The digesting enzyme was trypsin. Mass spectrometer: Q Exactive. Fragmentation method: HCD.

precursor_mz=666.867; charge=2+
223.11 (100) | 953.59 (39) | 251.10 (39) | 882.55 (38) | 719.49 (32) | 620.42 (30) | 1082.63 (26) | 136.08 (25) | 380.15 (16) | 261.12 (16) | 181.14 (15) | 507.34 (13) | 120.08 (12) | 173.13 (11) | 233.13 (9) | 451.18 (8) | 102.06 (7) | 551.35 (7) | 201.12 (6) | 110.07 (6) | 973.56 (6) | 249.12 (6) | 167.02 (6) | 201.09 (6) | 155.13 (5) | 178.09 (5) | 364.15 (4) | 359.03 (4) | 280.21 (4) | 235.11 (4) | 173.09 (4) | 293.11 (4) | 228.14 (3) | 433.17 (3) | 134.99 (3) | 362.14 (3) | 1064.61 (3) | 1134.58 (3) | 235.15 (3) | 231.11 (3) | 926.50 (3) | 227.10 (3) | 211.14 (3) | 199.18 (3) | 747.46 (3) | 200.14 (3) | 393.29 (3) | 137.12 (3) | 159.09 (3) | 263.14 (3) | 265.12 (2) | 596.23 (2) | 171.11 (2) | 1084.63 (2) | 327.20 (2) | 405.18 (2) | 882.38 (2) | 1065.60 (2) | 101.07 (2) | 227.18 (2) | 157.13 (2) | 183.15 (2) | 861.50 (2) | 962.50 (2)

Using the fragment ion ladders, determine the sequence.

The precursor has m/z 666.867 and charge 2+, which gives a neutral mass of 1331.719 Da.

The y ions, taken from the C-terminus, build up from water plus a proton (19.018):
y1 181.14: +162.12 = R(+6.02)
y2 280.21: +99.07 = V
y3 393.29: +113.08 = L/I
y4 507.34: +114.05 = N
y5 620.42: +113.08 = L/I
y6 719.49: +99.07 = V
y7 882.55: +163.06 = Y
y8 953.59: +71.04 = A
y9 1082.63: +129.04 = E
Between the last y ion and the whole peptide (MH+): 250.10 = possibly C + F, or S + Y (order not shown)

The b-ion series, read from the N-terminus, with a start of 1.007 (one proton):
b2 251.10: +250.09 = possibly C + F, or S + Y (order not shown)
b3 380.15: +129.05 = E
b4 451.18: +71.03 = A

That gives [250.09 Da]EAYVLNLVR(+6); these steps do not settle the rest. Leu and Ile weigh the same, so both are written L.

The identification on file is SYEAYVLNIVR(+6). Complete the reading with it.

Gap 250.09 -> SY (250.095)
Peptide mass: 1331.718 Da (calculated).

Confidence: 99%
Matched peaks: 223.11 -> a2+; 953.59 -> y8+; 251.10 -> b2+; 882.55 -> y7+; 719.49 -> y6+; 620.42 -> y5+; 1082.63 -> y9+; 136.08 -> Y immonium; 380.15 -> b3+; 181.14 -> y1+; 507.34 -> y4+; 451.18 -> b4+; 102.06 -> E immonium; 201.09 -> EA internal; 364.15 -> YEA internal; 280.21 -> y2+; 235.11 -> AY internal; 173.09 -> EA-CO internal; 293.11 -> YE internal; 228.14 -> LN internal; 433.17 -> b4-H2O+; 362.14 -> b3-H2O+; 1134.58 -> b10-H2O+; 235.15 -> YV-CO internal; 200.14 -> LN-CO internal; 393.29 -> y3+; 263.14 -> YV internal; 265.12 -> YE-CO internal; 596.23 -> b5-H2O+; 327.20 -> VLN internal; 1065.60 -> y9-NH3+